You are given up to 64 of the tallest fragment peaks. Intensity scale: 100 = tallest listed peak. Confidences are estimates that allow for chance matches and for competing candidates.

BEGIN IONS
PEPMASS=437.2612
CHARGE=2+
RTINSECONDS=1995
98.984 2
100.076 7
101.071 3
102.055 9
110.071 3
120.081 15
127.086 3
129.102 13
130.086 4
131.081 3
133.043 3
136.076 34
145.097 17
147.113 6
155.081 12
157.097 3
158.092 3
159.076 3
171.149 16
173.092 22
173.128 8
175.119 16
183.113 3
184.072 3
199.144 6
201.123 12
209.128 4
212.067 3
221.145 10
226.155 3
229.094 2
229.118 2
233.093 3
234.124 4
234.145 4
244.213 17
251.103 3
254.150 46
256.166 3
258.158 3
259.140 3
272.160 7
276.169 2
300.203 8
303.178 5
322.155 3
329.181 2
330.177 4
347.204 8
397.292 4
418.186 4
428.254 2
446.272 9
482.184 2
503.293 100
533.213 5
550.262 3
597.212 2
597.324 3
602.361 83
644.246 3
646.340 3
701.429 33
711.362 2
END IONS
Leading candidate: ATVVGVATR
Certainty: 99%
PTMs: none; Elemental formula: C37H68N12O12; Bonds covered: 7 of 8; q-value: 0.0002; Residues the ladder does not order: A1-T2
Fragment ions: 129.102 internal-VG-CO, 145.097 a2+, 155.081 b2-H2O+, 157.097 internal-VG, 158.092 y1-NH3+, 171.149 internal-VV-CO, 173.092 b2+, 173.128 internal-TV-CO, 175.119 y1+, 183.113 internal-TV-H2O, 199.144 internal-VV, 201.123 internal-TV, 254.150 b3-H2O+, 256.166 internal-VVG, 258.158 y2-H2O+, 259.140 y2-NH3+, 272.160 b3+, 276.169 y2+, 329.181 internal-GVAT, 330.177 y3-NH3+, 347.204 y3+, 428.254 b5+, 446.272 y4+, 503.293 y5+, 602.361 y6+, 701.429 y7+

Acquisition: Sample: Entamoeba histolytica HM-1:IMSS. Experimental condition: strain: HM-1:IMSS; material: trophozoites; genotype: empty vector (pEhEx-HA mock); treatment: DSP crosslinking; medium: BIS medium; extract: anti-HA co-immunoprecipitation eluate. The digestion used trypsin. The mass spectrometer used for acquisition was Orbitrap Fusion Lumos.